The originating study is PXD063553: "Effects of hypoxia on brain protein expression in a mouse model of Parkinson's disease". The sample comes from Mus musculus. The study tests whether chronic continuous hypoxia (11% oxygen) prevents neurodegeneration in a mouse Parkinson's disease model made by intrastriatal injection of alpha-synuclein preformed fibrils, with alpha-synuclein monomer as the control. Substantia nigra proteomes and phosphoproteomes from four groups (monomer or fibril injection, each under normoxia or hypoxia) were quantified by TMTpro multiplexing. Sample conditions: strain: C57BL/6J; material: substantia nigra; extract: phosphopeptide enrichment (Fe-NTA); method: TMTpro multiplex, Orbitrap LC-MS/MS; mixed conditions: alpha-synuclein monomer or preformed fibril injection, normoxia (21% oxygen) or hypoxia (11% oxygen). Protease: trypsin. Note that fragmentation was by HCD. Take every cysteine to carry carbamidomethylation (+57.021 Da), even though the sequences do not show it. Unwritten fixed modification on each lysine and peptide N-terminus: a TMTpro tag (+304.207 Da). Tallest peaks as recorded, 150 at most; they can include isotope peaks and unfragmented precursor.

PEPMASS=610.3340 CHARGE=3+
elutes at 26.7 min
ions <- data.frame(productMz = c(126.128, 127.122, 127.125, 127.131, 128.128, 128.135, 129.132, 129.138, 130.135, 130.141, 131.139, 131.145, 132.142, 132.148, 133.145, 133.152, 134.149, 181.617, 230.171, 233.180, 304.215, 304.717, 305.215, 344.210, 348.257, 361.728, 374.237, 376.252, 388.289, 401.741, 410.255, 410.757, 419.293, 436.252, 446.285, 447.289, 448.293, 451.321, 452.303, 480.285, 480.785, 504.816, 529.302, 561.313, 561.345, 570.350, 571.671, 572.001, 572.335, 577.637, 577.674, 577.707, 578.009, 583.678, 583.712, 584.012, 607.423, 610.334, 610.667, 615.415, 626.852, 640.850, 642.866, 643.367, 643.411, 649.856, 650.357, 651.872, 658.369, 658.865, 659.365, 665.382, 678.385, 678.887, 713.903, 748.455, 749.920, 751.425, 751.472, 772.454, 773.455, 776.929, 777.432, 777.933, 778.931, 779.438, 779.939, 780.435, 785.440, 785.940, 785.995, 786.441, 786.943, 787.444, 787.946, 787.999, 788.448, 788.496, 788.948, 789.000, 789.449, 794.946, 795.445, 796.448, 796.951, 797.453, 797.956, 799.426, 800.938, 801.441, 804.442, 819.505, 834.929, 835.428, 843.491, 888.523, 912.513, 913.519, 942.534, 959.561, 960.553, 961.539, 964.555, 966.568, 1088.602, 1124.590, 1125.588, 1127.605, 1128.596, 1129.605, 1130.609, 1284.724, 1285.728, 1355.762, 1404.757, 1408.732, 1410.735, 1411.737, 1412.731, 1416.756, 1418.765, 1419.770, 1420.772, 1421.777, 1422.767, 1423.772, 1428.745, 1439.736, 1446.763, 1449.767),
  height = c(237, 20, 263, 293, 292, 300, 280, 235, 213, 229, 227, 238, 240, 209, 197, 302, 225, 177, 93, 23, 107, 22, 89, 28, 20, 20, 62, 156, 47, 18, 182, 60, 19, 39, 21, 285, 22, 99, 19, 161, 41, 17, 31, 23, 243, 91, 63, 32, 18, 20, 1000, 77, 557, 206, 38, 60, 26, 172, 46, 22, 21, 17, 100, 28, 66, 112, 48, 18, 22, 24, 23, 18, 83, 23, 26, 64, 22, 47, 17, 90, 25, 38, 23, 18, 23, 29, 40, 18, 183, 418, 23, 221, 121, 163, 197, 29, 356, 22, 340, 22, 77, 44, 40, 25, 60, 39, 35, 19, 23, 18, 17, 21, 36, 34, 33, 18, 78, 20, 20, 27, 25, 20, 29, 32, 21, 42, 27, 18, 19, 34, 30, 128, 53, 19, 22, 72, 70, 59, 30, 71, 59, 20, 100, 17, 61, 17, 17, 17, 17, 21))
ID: AAPVEAS[Phospho]PDRK (99%)
Molecular formula: C64[13C]14H132N17[15N]4O26P; Bond coverage: 9 of 10; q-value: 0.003; Source protein: Rab11 family-interacting protein 5 (Rab11fip5, Q8R361); Protein positions: 524-534; Organism: Mus musculus; Precursor neutral mass: 1827.980 Da
Ion assignments:
prec-H3PO4+++: 577.674
prec-H3PO4+++ isotope: 578.009
reporter: 133.152
reporter: 128.135
reporter: 127.131
reporter: 128.128
b2: 447.289
reporter: 129.132
reporter: 127.125
reporter: 132.142
reporter: 131.145
reporter: 126.128
reporter: 129.138
reporter: 130.141
reporter: 131.139
reporter: 134.149
reporter: 130.135
reporter: 132.148
reporter: 133.145
y4++: 410.255
prec+++: 610.334
y6-H3PO4++: 480.285
b1: 376.252
y9-H3PO4: 1284.724
y2++: 304.215
y9-H3PO4++: 642.866
y1: 451.321
b5: 772.454
whole tag: 305.215
y10-H3PO4++: 678.385
b7-H3PO4: 912.513
b4: 643.411
y4++ isotope: 410.757
y9-H3PO4 isotope: 1285.728
prec+++ isotope: 610.667
b9-H3PO4: 1124.590
y6-H3PO4++ isotope: 480.785
b6: 843.491
y9-H3PO4++ isotope: 643.367
y6-H3PO4: 959.561
b9-H3PO4 isotope: 1125.588
y2: 607.423
b5 isotope: 773.455
y10-H3PO4++ isotope: 678.887
a4: 615.415
b2 isotope: 448.293
y2++ isotope: 304.717
y4: 819.505
y7-H3PO4: 1088.602
y3++: 361.728
reporter: 127.122
b7-H3PO4 isotope: 913.519
a1: 348.257
y10-H3PO4: 1355.762
a2: 419.293
y5-H3PO4: 888.523
y4-NH3++: 401.741
b10-H3PO4++: 640.850